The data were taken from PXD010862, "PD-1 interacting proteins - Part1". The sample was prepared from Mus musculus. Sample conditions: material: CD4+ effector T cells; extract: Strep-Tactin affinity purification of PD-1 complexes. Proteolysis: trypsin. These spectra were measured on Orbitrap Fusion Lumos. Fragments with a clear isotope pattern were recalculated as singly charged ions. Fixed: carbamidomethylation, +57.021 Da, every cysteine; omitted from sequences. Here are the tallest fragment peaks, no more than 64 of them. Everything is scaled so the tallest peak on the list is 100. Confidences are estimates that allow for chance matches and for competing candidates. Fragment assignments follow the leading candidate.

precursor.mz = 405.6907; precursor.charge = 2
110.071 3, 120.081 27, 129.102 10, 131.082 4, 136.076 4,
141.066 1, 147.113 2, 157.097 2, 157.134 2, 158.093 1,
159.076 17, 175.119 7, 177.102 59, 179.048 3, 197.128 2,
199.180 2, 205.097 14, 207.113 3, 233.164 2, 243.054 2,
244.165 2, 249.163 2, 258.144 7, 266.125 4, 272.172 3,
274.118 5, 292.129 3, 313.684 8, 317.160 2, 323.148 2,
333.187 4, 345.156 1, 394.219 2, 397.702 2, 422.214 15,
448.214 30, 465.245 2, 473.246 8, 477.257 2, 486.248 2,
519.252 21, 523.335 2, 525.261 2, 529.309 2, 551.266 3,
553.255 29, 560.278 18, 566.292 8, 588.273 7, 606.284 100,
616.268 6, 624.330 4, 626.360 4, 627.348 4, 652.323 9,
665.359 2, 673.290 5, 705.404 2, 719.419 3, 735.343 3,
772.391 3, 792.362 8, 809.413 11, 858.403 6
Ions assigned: 175.12 = y1+; 333.19 = y3+; 448.21 = y4+; 519.25 = y5+; 606.28 = y6+; 205.10 = b2+; 292.13 = b3+; 158.09 = y1-NH3+; 588.27 = y6-H2O+; 735.34 = y7-H2O+; 274.12 = b3-H2O+; 345.16 = b4-H2O+; 177.10 = a2+; 131.08 = internal-SA-CO; 141.07 = internal-SA-H2O; 159.08 = internal-SA; 120.08 = imm. F
Top candidate: GFSAN[Deamidated]SAR [0.99]
Modifications: deamidation on N5; Molecular formula: C33H51N11O13; Calculated mass: 809.3668 Da; Mass error: +0.1 ppm; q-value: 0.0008; Neutral mass: 809.367 Da